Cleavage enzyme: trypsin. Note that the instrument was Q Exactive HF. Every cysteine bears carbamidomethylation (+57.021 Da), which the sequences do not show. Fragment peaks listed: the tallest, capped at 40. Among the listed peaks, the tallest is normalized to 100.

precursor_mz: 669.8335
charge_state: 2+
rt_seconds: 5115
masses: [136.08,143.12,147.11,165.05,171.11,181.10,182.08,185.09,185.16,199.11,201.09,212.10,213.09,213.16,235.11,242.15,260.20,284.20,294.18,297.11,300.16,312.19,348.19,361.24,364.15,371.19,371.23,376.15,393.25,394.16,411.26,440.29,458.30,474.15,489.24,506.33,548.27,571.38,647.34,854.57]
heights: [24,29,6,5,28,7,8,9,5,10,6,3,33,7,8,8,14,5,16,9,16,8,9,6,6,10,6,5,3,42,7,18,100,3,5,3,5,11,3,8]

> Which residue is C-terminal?
Y, tyrosine.

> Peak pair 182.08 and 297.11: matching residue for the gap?
Difference 115.03, in line with aspartate (D) (residue mass 115.03).

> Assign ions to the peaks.
- 182.08: y1+ +Y
- 297.11: y2+ +D
- 394.16: y3+ +P
- 171.11: b2+ +AV
- 300.16: b3+ +E
- 371.19: b4+ +A
- 647.34: b6+ +YL
- 376.15: y3-H2O+
- 143.12: a2+
- 348.19: AYL internal
- 364.15: EAY internal
- 136.08: imm. Y

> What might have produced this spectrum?
AVEAYLLANPDY (0.99)

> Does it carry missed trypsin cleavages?
Missed cleavages: none.

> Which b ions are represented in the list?
b2, b3, b4 and b6.

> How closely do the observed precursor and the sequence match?
The m/z calculates to 669.8324, so the error is +1.6 ppm.

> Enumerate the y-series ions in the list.
y1, y2 and y3.